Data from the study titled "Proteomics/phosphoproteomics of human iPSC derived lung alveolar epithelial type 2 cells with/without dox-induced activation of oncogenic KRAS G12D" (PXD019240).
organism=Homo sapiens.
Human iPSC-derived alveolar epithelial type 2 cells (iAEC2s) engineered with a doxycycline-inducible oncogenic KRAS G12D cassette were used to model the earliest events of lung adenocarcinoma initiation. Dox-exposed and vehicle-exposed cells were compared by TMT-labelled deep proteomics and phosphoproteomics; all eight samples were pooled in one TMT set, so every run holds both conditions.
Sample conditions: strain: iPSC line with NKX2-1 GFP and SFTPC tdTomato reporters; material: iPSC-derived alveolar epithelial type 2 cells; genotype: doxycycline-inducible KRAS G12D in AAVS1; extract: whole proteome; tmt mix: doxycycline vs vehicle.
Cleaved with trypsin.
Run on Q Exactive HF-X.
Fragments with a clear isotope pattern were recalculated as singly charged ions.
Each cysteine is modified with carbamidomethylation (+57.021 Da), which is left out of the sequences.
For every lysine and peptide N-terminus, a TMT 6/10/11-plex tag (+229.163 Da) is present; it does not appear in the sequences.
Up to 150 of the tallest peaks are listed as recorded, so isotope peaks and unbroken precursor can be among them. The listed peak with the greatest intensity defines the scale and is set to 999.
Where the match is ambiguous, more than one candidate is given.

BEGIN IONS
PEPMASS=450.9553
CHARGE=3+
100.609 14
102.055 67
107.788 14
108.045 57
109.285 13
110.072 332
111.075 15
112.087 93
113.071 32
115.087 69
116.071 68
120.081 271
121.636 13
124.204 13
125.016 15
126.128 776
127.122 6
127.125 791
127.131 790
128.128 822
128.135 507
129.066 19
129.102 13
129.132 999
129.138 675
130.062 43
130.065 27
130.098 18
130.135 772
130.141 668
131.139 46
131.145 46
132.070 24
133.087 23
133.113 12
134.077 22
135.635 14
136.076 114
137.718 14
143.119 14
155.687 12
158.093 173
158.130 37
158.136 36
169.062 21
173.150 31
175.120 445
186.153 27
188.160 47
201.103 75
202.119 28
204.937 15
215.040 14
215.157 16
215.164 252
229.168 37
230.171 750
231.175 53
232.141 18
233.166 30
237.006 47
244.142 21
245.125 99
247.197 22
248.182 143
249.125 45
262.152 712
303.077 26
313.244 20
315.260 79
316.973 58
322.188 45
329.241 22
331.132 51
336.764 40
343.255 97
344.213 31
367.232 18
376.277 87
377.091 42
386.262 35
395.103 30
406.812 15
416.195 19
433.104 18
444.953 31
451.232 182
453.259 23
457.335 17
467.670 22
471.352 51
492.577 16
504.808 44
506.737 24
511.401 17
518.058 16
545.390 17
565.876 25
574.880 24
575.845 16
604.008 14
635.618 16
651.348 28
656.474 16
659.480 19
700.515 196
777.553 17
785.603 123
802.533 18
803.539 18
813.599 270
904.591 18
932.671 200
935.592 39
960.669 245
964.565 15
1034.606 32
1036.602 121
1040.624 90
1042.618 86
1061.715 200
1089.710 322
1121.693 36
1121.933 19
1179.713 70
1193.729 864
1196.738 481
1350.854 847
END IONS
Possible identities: {"LKLFESR": "near certain"}
Molecular formula: C57[13C]8H109N13[15N]2O15
Share of listed intensity explained: 71%
Bonds covered: 6 of 6
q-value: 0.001
Protein's organism: Homo sapiens
Order taken from the database: none
Interpreted peaks: imm. E 102.06, imm. R-NH3 112.09, imm. F 120.08, reporter ion 126.13, reporter ion 127.12, reporter ion 127.13, reporter ion 127.13, reporter ion 128.13, reporter ion 128.14, reporter ion 129.13, reporter ion 129.14, reporter ion 130.14, reporter ion 130.14, reporter ion 131.14, reporter ion 131.15, y1-NH3 158.09, y1 175.12, tag ion 230.17, tag ion M+1 231.18, y2-H2O 244.14, y2-NH3 245.13, y2 262.15, a1 315.26, b1 343.26, parent-H2O(3+) 444.95, y6(2+) 504.81, y5 651.35, b2 700.52, a3 785.60, b3 813.60, a4 932.67, b4 960.67, a5 1061.72, b5 1089.71, parent 1350.85